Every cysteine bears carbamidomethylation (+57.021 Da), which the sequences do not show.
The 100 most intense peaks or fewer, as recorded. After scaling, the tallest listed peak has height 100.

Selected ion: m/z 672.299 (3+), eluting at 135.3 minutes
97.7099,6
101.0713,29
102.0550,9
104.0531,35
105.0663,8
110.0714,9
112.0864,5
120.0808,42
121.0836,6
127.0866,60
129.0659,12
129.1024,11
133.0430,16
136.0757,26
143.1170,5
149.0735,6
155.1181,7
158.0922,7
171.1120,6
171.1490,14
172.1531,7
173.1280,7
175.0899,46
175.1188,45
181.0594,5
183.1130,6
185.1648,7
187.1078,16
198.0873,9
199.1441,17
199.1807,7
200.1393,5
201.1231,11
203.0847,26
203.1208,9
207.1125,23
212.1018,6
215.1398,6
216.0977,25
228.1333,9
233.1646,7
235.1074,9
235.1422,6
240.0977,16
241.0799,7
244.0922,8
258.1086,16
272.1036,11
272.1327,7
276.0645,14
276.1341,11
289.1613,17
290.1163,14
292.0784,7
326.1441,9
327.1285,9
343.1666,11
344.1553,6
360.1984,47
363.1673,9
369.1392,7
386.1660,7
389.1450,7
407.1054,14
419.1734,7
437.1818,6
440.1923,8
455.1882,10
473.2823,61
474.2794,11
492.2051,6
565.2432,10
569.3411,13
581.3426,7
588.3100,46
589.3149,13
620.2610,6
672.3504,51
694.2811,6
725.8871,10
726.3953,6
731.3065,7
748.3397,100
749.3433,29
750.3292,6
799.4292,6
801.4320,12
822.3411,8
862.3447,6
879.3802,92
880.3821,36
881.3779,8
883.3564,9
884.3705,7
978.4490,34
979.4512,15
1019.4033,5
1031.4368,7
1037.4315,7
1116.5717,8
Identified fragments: 101.0713 immonium Q, 102.0550 immonium E, 104.0531 immonium M, 112.0864 immonium R-NH3, 120.0808 immonium F, 121.0836 immonium F isotope, 133.0430 immonium C(cam), 158.0922 y1-NH3, 175.0899 a2, 175.1188 y1, 198.0873 int. QS-H2O, 200.1393 int. QV-CO, 203.0847 b2, 207.1125 int. SF-CO, 216.0977 int. QS, 228.1333 int. QV, 235.1074 int. SF, 240.0977 int. QE-H2O, 258.1086 int. QE, 272.1036 b3-H2O, 272.1327 y2-NH3, 276.0645 int. CD, 276.1341 int. FQ, 289.1613 y2, 290.1163 b3, 292.0784 int. MC, 326.1441 int. QSQ-H2O, 344.1553 int. QSQ, 360.1984 y3, 363.1673 int. SFQ, 386.1660 int. QEQ, 407.1054 int. MCD, 419.1734 b4-H2O, 437.1818 b4, 440.1923 y7++, 473.2823 y4, 492.2051 int. SFQE, 565.2432 b5, 588.3100 y5, 589.3149 y5 isotope, 694.2811 b6, 731.3065 y6-NH3, 748.3397 y6, 749.3433 y6 isotope, 822.3411 b7, 879.3802 y7, 880.3821 y7 isotope, 881.3779 y7 2nd isotope, 978.4490 y8, 979.4512 y8 isotope, 1037.4315 b9
Call: AMSFQEQSQVMCDLANR
Confidence: 0.99
Other candidates: none
PTMs: only the fixed ones; Theoretical neutral mass: 2013.8707 Da; Intensity explained: 67%; Cleavages seen: 14 of 16; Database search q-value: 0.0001; Precursor neutral mass: 2013.875 Da; Order not shown by the fragments: A1-M2, S8-Q9

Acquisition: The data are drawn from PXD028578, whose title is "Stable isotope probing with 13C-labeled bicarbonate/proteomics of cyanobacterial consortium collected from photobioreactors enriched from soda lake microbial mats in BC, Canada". Sample details: organism: cyanobacterial consortium (Candidatus Phormidium alkaliphilum with heterotrophic bacteria); material: cell pellet; treatment: 13C-bicarbonate (2% 13C); setting: stirred photobioreactor, 16:8 h light:dark. The protease here was trypsin. Instrument: Q Exactive (fragmentation by HCD).